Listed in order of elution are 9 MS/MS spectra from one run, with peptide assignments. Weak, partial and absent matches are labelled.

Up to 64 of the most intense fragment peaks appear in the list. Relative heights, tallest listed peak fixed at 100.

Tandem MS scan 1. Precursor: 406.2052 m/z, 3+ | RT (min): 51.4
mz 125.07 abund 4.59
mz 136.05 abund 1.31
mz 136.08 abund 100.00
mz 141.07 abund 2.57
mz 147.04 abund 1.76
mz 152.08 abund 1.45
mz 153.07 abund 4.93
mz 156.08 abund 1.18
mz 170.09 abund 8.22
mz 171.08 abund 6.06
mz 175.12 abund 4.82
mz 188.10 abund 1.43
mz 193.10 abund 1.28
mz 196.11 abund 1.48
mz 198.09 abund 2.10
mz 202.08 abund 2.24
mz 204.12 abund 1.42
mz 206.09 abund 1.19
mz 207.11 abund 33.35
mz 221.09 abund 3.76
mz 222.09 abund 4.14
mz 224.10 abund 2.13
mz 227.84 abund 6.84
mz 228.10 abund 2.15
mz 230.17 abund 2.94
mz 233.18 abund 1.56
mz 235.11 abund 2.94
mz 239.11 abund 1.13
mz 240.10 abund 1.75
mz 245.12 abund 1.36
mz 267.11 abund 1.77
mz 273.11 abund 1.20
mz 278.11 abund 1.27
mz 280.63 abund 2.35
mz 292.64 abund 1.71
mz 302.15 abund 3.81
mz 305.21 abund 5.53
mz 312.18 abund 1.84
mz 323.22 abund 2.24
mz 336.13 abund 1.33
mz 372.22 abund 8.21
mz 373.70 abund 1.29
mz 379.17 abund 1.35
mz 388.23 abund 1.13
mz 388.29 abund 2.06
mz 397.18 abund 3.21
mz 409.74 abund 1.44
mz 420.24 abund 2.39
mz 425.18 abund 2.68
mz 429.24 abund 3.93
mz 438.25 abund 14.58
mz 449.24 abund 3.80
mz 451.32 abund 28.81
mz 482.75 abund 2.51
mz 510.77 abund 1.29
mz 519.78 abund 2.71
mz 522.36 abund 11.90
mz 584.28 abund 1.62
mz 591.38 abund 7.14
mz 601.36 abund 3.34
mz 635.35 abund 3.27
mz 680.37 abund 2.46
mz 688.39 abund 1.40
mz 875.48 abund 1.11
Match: no confident match

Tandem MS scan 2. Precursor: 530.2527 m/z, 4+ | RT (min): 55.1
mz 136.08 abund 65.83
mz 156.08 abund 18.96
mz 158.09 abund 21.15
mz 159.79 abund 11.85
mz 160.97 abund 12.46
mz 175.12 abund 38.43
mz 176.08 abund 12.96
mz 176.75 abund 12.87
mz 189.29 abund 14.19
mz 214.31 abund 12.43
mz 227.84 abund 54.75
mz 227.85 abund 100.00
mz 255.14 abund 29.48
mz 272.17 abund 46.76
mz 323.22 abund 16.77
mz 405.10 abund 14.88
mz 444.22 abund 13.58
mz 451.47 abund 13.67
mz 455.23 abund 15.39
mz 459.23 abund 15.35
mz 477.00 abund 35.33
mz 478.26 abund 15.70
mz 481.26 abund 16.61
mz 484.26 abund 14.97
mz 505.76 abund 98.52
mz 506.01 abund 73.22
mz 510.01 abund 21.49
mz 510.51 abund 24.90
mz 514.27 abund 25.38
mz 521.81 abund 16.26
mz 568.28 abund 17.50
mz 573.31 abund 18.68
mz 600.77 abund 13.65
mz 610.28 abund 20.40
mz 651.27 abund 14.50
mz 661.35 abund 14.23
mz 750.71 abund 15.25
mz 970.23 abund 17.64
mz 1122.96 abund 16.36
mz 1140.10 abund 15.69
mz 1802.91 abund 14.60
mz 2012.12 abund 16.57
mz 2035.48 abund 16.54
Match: unidentified

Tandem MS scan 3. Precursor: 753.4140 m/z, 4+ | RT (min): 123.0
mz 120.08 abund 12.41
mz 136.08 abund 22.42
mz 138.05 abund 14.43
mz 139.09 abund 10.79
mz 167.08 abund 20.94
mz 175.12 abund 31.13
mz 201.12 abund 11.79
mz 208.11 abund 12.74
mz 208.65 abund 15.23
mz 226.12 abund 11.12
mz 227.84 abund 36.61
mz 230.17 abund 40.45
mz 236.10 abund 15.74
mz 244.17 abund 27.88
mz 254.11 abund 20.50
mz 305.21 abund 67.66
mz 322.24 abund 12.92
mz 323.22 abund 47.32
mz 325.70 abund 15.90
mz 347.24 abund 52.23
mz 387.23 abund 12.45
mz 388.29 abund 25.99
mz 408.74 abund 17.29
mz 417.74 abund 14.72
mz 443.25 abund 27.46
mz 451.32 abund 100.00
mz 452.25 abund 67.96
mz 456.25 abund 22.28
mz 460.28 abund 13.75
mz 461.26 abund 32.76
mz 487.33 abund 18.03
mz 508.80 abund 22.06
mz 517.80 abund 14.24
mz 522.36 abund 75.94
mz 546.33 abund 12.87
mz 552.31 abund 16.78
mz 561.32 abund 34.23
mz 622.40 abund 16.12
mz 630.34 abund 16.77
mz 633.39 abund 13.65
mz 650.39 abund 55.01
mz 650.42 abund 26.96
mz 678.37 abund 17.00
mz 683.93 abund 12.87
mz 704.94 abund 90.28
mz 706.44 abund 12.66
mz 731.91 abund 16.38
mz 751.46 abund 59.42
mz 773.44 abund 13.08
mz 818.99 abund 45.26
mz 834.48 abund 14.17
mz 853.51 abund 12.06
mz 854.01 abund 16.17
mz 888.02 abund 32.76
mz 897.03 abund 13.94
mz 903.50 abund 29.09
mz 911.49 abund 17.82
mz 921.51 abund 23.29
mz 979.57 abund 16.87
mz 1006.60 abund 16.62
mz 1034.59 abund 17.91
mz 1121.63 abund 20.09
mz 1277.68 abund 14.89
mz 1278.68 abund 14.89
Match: no reliable match

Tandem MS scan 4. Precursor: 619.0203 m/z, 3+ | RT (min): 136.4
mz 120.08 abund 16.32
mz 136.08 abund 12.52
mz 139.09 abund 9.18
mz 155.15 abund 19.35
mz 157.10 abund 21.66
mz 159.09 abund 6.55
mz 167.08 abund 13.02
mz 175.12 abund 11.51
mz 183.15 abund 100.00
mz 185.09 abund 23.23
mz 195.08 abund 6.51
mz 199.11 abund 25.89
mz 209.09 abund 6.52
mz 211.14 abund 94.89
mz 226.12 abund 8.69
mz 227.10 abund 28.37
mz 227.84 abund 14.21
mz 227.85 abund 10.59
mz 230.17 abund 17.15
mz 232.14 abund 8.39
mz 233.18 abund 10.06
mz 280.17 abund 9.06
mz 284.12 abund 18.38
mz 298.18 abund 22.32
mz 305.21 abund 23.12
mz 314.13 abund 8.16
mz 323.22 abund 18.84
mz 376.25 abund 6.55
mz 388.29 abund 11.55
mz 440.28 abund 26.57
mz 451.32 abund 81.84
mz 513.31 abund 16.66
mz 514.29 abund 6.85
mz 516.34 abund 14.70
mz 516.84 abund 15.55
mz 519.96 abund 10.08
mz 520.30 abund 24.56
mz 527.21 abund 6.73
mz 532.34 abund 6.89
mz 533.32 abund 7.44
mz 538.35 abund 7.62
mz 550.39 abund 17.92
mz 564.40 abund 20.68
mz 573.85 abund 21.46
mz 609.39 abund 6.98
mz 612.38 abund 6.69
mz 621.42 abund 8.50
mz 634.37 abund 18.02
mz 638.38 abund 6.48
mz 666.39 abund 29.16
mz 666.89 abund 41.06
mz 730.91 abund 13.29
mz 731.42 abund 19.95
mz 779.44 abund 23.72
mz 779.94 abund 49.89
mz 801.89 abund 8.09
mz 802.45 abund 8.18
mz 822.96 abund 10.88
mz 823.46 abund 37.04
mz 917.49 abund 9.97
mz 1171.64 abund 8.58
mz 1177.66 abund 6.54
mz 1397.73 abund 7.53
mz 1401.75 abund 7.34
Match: [+304.2071]-EVTPEGLQM[+15.9949]VK[+304.2071]
Chance of being right: 75%
Next best: anything else 25%
Peak assignments: tag ion at 305.21, y1 at 451.32, b2 at 533.32, y2 at 550.39, b3 at 634.37, b6 at 917.49

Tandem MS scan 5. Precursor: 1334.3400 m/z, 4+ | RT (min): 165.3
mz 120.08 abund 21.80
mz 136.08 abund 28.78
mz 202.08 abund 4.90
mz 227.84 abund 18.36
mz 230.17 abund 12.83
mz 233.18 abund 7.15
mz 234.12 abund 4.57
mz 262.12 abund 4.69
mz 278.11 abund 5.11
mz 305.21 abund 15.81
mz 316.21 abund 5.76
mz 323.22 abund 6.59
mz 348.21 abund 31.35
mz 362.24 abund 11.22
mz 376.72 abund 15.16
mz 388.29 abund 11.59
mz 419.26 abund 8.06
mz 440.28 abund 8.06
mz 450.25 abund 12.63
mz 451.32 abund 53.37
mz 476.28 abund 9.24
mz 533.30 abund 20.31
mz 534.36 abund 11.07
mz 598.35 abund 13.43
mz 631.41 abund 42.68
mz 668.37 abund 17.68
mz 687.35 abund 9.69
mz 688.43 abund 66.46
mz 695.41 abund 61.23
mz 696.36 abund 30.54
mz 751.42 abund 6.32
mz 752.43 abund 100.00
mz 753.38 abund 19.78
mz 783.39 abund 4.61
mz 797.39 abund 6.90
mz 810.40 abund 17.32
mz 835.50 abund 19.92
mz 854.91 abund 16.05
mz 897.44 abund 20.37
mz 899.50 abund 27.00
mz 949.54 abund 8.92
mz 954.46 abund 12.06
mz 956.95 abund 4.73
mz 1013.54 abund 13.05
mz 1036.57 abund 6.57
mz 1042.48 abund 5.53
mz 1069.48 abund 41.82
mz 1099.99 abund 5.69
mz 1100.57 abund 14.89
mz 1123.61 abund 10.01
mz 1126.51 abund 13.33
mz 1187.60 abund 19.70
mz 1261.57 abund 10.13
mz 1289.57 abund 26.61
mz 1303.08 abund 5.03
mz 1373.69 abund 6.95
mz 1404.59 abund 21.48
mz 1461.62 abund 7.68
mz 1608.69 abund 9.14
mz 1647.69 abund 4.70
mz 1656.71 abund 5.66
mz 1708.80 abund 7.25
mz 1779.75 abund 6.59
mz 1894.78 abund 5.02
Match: no peptide assigned

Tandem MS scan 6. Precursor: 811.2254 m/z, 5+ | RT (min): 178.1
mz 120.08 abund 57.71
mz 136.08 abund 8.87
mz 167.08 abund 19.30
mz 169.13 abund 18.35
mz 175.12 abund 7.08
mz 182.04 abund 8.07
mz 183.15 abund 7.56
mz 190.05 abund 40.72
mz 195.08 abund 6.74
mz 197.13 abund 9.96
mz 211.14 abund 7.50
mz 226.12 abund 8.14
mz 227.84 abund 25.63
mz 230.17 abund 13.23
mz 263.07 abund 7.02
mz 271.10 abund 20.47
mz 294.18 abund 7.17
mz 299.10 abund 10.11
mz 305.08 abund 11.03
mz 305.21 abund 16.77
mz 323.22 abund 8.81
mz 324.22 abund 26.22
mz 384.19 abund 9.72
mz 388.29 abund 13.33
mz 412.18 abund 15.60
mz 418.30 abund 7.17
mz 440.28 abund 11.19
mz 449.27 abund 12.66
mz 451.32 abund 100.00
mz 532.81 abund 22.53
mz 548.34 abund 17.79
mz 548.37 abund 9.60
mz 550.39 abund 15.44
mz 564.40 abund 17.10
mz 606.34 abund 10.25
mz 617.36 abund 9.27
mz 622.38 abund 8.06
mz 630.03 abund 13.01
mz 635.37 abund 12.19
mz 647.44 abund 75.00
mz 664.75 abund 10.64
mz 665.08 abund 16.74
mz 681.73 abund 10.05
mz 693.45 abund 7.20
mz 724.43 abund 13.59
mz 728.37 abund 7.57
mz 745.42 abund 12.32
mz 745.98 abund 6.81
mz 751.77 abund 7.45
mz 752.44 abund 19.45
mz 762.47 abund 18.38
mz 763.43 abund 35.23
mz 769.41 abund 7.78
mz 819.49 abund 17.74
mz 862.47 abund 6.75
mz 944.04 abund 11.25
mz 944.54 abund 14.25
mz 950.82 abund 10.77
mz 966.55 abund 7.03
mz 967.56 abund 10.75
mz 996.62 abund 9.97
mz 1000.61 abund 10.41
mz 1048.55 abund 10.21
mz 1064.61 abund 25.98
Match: [+304.2071]-GSVSQPSTPS[+79.9663]PPK[+304.2071]PTGIFQTSANSSFEPVK[+304.2071]
Chance of being right: 50%
Next best: [+304.2071]-GSVSQPSTPSPPK[+304.2071]PTGIFQTSANSS[+79.9663]FEPVK[+304.2071] 5%; [+304.2071]-GSVSQPSTPSPPK[+304.2071]PTGIFQTS[+79.9663]ANSSFEPVK[+304.2071] 5%; [+304.2071]-GSVSQPSTPSPPK[+304.2071]PTGIFQTSANS[+79.9663]SFEPVK[+304.2071] 5%; anything else 35%
The peaks do not settle the modification site.
Peak assignments for the first candidate: imm F at 120.08, tag ion at 305.21, y3++ at 324.22, b2 at 449.27, y1 at 451.32, b3 at 548.34, y2 at 550.39, b4-H2O at 617.36, b4 at 635.37, y3 at 647.44, b5-H2O at 745.42, b5 at 763.43, b8 at 1048.55

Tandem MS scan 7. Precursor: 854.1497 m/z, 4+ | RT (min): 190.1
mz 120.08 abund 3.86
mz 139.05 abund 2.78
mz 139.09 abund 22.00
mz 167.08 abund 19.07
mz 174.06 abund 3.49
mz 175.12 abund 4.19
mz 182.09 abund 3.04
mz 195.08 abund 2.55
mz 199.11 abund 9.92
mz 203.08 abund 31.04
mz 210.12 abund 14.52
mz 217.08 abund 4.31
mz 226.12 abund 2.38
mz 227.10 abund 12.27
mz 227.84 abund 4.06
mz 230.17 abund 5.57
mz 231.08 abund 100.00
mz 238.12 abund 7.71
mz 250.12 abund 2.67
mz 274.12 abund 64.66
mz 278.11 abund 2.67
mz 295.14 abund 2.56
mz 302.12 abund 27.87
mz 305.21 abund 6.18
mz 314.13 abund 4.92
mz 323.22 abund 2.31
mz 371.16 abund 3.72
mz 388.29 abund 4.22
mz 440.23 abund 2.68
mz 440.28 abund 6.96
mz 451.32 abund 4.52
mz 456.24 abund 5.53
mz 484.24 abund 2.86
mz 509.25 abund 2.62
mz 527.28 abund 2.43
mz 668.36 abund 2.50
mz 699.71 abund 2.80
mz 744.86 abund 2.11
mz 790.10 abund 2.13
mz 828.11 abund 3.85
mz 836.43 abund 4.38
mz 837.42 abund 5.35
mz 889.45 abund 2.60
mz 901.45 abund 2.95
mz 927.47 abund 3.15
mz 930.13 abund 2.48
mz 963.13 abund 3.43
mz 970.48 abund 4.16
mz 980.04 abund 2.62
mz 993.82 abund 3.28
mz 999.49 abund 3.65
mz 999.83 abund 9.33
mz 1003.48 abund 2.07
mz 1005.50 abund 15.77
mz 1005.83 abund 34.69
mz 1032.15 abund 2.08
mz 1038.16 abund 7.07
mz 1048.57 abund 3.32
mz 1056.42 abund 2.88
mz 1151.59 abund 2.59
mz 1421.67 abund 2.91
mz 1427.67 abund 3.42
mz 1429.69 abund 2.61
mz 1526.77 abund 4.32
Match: no confident match

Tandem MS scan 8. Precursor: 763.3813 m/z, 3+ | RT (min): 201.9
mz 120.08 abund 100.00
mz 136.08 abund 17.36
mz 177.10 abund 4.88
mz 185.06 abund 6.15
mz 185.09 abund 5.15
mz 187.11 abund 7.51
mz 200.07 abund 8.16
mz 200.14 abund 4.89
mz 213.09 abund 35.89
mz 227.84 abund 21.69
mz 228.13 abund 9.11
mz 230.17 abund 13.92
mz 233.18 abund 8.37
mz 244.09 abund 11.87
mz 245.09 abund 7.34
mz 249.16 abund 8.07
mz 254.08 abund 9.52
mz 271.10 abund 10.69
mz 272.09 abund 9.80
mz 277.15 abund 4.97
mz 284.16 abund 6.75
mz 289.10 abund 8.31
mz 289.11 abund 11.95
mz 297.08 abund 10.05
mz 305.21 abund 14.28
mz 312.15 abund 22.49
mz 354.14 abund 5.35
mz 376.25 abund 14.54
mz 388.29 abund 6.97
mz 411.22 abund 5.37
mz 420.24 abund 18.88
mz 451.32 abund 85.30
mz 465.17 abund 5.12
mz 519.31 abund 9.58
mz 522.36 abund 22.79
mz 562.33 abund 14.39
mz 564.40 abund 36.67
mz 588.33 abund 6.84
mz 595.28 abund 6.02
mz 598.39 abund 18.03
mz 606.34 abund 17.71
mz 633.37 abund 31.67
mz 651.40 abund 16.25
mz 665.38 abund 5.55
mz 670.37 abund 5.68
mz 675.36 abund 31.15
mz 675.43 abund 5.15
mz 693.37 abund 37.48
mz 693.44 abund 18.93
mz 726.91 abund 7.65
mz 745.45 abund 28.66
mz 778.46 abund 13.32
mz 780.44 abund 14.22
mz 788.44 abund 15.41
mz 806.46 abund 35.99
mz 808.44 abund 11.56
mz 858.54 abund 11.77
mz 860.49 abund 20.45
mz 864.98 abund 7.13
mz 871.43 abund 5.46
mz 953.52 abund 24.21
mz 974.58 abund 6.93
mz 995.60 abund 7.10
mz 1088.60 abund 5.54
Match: no confident match

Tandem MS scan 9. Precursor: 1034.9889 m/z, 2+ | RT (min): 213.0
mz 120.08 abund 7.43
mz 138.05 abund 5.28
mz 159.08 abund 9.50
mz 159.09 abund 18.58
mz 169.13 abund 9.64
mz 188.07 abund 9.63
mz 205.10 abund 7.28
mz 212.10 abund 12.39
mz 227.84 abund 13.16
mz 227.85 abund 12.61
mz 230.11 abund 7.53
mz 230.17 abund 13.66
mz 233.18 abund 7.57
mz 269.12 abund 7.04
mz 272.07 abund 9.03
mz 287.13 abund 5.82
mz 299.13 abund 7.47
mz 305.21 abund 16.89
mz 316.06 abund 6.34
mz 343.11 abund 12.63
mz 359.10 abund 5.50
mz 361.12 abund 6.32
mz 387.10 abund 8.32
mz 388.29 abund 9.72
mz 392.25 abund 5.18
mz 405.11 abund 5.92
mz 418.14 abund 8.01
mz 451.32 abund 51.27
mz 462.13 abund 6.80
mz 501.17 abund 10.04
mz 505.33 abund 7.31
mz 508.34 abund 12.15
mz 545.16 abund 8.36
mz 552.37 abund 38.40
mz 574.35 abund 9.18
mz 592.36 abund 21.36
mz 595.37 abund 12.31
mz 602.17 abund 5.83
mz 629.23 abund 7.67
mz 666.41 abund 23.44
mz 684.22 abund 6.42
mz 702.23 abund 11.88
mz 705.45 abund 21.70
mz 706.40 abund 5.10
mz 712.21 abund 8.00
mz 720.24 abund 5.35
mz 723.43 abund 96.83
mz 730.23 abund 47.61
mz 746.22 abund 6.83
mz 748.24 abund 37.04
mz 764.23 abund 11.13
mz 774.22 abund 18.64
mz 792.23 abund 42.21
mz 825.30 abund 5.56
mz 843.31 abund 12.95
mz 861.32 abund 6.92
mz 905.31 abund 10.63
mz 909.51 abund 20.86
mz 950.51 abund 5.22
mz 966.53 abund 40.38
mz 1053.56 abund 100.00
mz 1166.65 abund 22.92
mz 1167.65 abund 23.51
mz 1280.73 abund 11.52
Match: no reliable match

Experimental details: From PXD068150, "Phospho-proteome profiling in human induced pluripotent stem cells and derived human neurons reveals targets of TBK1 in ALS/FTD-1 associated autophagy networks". The material is from Homo sapiens. Proteins were digested with trypsin. Which fragmentation method? HCD.